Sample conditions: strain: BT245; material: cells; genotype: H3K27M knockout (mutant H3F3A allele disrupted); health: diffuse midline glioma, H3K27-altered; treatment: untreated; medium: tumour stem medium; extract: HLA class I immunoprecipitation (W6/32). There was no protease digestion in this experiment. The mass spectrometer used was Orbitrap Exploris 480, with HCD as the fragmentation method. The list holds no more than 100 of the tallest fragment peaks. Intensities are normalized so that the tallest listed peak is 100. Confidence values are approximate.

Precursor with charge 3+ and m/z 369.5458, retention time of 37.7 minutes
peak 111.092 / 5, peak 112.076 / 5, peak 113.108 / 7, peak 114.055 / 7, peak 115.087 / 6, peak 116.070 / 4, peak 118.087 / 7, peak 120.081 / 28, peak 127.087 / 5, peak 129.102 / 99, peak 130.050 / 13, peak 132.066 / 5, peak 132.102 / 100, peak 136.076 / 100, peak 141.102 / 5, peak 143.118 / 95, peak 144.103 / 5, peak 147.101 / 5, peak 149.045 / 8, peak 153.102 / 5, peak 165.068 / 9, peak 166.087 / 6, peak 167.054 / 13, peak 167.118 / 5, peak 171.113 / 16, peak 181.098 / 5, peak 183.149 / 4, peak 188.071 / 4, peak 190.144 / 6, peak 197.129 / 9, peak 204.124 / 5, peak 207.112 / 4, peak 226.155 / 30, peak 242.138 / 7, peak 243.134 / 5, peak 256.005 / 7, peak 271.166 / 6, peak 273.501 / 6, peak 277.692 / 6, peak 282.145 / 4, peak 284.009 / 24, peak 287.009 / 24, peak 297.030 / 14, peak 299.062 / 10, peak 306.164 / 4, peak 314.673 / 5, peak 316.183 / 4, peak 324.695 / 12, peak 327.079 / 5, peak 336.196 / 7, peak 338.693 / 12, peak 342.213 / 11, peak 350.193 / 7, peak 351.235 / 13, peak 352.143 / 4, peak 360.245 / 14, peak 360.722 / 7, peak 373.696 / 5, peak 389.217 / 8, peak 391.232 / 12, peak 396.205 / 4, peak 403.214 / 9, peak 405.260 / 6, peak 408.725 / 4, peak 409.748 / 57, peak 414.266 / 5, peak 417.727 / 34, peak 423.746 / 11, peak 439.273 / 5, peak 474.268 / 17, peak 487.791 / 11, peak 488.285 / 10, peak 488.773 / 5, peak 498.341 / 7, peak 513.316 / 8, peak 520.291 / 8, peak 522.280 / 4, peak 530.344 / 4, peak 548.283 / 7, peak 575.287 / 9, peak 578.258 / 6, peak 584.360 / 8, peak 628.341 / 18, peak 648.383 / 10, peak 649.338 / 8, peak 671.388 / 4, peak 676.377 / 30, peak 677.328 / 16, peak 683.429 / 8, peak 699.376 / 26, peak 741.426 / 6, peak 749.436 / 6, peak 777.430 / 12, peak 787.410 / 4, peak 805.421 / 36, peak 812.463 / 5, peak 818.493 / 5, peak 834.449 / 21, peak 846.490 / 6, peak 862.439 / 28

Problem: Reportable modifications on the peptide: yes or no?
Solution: The answer is no.

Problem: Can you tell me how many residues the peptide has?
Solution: Residue count: 9.

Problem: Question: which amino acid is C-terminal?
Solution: L/I = leucine or isoleucine.

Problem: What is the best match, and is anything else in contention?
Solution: KRVEDAYIL (prob. 98%)

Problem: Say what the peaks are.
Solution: 132.102: y1, 136.076: immonium Y, 306.164: b5-NH3++, 314.673: b5++, 350.193: b6++, 513.316: b4, 628.341: b5, 699.376: b6, 834.449: a7, 862.439: b7

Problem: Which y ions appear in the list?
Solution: y1.